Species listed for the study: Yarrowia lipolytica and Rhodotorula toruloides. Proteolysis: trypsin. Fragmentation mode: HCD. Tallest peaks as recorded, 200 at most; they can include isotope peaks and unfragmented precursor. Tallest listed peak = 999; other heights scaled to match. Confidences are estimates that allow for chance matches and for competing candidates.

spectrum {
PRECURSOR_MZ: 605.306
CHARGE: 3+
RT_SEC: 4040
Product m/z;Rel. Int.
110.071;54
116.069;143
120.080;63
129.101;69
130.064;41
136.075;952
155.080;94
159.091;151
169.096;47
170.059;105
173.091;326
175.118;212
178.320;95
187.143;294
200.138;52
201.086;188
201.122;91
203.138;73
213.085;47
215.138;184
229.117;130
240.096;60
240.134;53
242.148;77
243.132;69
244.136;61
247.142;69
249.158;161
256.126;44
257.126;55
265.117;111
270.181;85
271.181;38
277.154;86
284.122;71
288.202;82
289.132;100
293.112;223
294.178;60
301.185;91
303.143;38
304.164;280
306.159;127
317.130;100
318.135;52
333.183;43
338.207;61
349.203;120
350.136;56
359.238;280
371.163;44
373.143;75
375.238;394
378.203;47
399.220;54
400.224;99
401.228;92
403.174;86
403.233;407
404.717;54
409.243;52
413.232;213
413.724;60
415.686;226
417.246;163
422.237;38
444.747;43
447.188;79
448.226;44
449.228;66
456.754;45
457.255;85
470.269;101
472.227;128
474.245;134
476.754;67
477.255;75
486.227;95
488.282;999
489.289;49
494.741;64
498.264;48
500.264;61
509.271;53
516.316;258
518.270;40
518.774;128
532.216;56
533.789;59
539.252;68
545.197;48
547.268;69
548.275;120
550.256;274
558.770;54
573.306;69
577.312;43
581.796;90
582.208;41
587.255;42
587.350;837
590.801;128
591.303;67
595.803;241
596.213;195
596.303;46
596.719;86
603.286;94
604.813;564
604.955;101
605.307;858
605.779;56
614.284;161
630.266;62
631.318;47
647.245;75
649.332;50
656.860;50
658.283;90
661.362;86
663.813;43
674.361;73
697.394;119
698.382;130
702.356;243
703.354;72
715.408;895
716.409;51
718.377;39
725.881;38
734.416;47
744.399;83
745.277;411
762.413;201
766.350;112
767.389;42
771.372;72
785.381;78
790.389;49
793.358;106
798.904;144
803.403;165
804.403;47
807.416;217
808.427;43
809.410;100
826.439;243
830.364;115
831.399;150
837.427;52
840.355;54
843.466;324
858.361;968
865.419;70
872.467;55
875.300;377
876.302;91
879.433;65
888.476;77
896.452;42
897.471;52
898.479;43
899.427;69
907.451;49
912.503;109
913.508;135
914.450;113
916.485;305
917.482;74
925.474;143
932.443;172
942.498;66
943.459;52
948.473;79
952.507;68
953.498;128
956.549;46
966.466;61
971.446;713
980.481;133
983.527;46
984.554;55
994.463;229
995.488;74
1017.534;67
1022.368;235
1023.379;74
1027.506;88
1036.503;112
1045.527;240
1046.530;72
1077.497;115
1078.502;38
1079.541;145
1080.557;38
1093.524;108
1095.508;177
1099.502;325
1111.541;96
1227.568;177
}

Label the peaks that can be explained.
mz,ion
488.282,y(4)
858.361,b(7)
136.075,imm(Y)
715.408,y(6)
605.307,parent 3+
587.350,y(5)
971.446,b(8)
745.277,b(6)
173.091,a(2)
1099.502,b(9)
843.466,y(7)
359.238,y(3)
550.256,b(9) 2+
826.439,y(7)-NH3
293.112,internal EY
807.416,y(13) 2+
413.232,y(7)-H2O 2+
175.118,y(1)
201.086,b(2)
1227.568,b(10)
614.284,b(10) 2+
798.904,y(13)-NH3 2+
698.382,y(6)-NH3
229.117,internal DI
349.203,y(6)-H2O 2+
697.394,y(6)-H2O
830.364,a(7)
265.117,internal EY-CO
470.269,y(4)-H2O
486.227,b(8) 2+
201.122,internal DI-CO
661.362,y(11) 2+
288.202,y(2)
242.148,internal LQ
373.143,b(6) 2+
294.178,y(5) 2+
413.724,y(7)-NH3 2+
110.071,imm(H)
840.355,b(7)-H2O
716.409,y(6) iso1
907.451,parent 2+
489.289,y(4) iso1
545.197,internal YEHD
956.549,y(8)
663.813,b(11) 2+
422.237,y(7) 2+
725.881,y(12) 2+

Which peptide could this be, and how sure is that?
AEYEHDILQQVEAIR - secure, 99%